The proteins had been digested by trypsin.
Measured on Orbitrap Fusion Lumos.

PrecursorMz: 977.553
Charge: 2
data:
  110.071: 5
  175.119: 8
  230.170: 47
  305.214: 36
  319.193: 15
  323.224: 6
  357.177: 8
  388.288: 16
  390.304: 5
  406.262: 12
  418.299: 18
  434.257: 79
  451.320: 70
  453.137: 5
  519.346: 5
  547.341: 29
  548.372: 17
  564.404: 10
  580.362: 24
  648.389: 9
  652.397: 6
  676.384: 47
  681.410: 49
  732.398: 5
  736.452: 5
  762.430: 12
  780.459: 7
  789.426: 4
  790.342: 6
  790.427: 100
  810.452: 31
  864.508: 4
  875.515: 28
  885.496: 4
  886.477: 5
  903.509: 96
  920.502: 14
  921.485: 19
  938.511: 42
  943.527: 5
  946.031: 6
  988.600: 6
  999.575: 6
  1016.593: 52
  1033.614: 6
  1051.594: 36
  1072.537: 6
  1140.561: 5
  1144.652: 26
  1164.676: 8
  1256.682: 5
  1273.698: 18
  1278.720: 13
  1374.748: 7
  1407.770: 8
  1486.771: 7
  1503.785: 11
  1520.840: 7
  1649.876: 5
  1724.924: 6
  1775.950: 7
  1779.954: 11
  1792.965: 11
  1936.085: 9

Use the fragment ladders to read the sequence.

A precursor at m/z 977.553 with charge 2+ means a neutral mass of 1953.091 Da.

Stepping through the y ions from the C-terminus, beginning from water plus a proton (19.018):
y1 451.320: +432.302 = K(+304.21)
y2 580.362: +129.042 = E
y3 681.410: +101.048 = T
y4 810.452: +129.042 = E
y5 938.511: +128.059 = Q
y6 1051.594: +113.083 = L/I
y7 1164.676: +113.082 = L/I
y8 1278.720: +114.044 = N
y9 1407.770: +129.050 = E
y10 1520.840: +113.070 = L/I
Delta mass, final y ion to intact peptide (MH+): 433.26 = E with the terminal +304.21

The b ladder begins at 1.007 (a proton) and is read from the N-terminus:
b1 434.257: +433.250 = E with the terminal +304.21
b2 547.341: +113.084 = L/I
b3 676.384: +129.043 = E
b4 790.427: +114.043 = N
b5 903.509: +113.082 = L/I
b6 1016.593: +113.084 = L/I
b7 1144.652: +128.059 = Q
b8 1273.698: +129.046 = E
b9 1374.748: +101.050 = T
b10 1503.785: +129.037 = E
From the last b ion up to MH+ less water: 432.30 = K(+304.21)

It matches [TMTpro]-ELENIIQETEK[TMTpro], which is 1953.092 Da by calculation. The mass differences alone cannot distinguish L from I.

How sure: 0.99
Explained peaks:
- 305.214: tag ion
- 357.177: internal LEN
- 406.262: a1
- 434.257: b1
- 451.320: y1
- 519.346: a2
- 547.341: b2
- 580.362: y2
- 648.389: a3
- 676.384: b3
- 681.410: y3
- 762.430: a4
- 790.427: b4
- 810.452: y4
- 875.515: a5
- 885.496: b5-H2O
- 886.477: b5-NH3
- 903.509: b5
- 920.502: y5-H2O
- 921.485: y5-NH3
- 938.511: y5
- 988.600: a6
- 999.575: b6-NH3
- 1016.593: b6
- 1051.594: y6
- 1144.652: b7
- 1164.676: y7
- 1273.698: b8
- 1278.720: y8
- 1374.748: b9
- 1407.770: y9
- 1486.771: b10-NH3
- 1503.785: b10
- 1520.840: y10